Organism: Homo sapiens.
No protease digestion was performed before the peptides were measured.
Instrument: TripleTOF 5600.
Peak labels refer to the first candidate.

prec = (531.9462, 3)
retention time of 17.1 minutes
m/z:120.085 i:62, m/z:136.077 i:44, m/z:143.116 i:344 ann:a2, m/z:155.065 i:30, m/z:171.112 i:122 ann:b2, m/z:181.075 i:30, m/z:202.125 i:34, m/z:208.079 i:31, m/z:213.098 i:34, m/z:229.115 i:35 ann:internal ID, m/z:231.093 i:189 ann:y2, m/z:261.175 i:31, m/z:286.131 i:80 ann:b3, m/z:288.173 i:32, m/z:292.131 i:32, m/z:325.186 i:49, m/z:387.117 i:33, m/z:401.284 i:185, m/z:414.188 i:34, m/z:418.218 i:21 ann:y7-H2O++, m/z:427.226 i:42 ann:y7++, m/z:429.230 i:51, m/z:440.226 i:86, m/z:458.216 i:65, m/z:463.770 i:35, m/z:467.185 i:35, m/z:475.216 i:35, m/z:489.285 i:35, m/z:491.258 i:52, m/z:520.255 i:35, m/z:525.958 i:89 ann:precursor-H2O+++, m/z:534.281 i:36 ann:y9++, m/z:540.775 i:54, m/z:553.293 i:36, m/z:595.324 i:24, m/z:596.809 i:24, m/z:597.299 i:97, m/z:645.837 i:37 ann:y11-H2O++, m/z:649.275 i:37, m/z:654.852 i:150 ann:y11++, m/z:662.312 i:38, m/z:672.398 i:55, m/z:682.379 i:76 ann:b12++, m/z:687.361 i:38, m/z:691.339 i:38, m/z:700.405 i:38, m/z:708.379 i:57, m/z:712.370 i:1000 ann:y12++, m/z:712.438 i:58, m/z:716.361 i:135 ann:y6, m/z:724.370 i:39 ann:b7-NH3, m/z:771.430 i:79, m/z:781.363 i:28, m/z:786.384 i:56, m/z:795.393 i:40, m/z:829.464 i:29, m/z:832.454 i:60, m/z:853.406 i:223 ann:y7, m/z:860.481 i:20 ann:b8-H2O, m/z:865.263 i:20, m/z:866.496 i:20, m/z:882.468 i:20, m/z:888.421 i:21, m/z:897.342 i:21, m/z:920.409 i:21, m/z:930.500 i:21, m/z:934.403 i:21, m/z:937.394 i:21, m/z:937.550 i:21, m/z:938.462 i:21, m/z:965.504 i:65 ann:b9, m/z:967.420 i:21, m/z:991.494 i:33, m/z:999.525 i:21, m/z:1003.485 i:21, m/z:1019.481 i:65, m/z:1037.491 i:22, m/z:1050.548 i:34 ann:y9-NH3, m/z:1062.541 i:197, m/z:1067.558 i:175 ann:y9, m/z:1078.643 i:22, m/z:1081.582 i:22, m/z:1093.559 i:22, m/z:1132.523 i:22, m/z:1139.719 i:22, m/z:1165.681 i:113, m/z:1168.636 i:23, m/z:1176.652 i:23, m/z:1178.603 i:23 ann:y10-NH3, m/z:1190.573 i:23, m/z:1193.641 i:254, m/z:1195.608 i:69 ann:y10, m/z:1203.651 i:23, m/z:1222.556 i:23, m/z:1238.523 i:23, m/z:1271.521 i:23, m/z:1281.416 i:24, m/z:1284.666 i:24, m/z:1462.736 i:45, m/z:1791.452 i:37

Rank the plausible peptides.
#1 GIDLQTIHSRELPD (confidence 0.99)

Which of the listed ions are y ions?
y2, y6, y7, y9, y10, y11 and y12.